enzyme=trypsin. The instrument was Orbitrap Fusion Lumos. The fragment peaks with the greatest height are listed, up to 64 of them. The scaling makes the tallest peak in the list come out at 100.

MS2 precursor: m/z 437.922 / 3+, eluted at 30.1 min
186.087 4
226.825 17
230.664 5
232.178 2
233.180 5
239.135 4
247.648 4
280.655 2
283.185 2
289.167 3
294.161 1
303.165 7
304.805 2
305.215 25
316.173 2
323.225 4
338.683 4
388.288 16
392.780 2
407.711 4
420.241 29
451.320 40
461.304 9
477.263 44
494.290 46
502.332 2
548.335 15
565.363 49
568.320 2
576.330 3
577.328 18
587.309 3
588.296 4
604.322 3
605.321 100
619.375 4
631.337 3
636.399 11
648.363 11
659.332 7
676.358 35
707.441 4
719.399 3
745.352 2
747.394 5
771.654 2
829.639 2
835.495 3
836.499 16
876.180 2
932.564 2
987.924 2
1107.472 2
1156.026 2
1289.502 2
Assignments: 451.320 -> y(1), 565.363 -> y(2), 283.185 -> y(2)(2+), 636.399 -> y(3), 707.441 -> y(4), 835.495 -> y(5), 420.241 -> b(1), 477.263 -> b(2), 605.321 -> b(3), 676.358 -> b(4), 747.394 -> b(5), 548.335 -> y(2)-NH3, 619.375 -> y(3)-NH3, 587.309 -> b(3)-H2O, 588.296 -> b(3)-NH3, 659.332 -> b(4)-NH3, 577.328 -> a(3), 648.363 -> a(4), 719.399 -> a(5), 186.087 -> int(GQ), 305.215 -> tag ion
Assignment: [TMTpro]-N[Deamidated]GQAANK[TMTpro]
Posterior probability: 0.99
Mods: a TMTpro tag on the N-terminus, deamidation on N1 and a TMTpro tag on K7
Elemental formula: C43[13C]14H96N12[15N]4O18
Theoretical neutral mass: 1310.7440 Da
Cleavages seen: 6 of 6
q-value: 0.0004
Neutral mass: 1310.744 Da
Residues whose order the peaks leave open: none